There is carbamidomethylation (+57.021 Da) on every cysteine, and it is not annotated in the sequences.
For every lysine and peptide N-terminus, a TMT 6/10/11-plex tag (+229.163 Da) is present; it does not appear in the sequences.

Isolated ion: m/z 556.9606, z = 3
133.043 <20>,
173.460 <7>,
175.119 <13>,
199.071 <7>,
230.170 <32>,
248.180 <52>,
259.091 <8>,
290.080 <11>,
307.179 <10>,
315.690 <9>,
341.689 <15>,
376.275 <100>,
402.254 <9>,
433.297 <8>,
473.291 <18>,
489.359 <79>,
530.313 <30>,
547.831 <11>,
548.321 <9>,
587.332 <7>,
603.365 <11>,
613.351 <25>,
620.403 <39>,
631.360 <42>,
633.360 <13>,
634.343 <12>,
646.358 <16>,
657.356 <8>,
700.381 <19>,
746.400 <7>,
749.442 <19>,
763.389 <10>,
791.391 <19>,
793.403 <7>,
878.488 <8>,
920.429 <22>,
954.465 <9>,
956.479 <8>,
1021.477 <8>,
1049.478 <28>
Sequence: ATAGTCEEMIK
Match probability: 50%
Alternatives: ATAGTCEEMLK 50%
The sequence fits with Ile and with Leu.
Neutral mass: 1667.860 Da
Marked peaks (first sequence):
| m/z | ion |
|---|---|
| 376.275 | y1 |
| 489.359 | y2 |
| 620.403 | y3 |
| 749.442 | y4 |
| 878.488 | y5 |
| 402.254 | b2 |
| 473.291 | b3 |
| 530.313 | b4 |
| 631.360 | b5 |
| 791.391 | b6 |
| 920.429 | b7 |
| 1049.478 | b8 |
| 613.351 | b5-H2O |
| 603.365 | a5 |
| 1021.477 | a8 |
| 259.091 | internal EE |
| 290.080 | internal CE |
| 133.043 | immonium C(cam) |
| 230.170 | intact tag |

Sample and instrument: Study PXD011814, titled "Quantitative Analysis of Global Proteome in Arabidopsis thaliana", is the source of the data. Source species: Arabidopsis thaliana. Liquid nitrogen grinding, urea lysis, TCA precipitation, trypsin digestion, TMT 6-plex labelling, high pH RP-HPLC into 18 fractions, nanoLC-MS/MS on Q Exactive with EASY-nLC 1000. Recorded for this sample: material: seedling. Peptides were produced with trypsin as the protease. Which instrument and fragmentation? Q Exactive and HCD.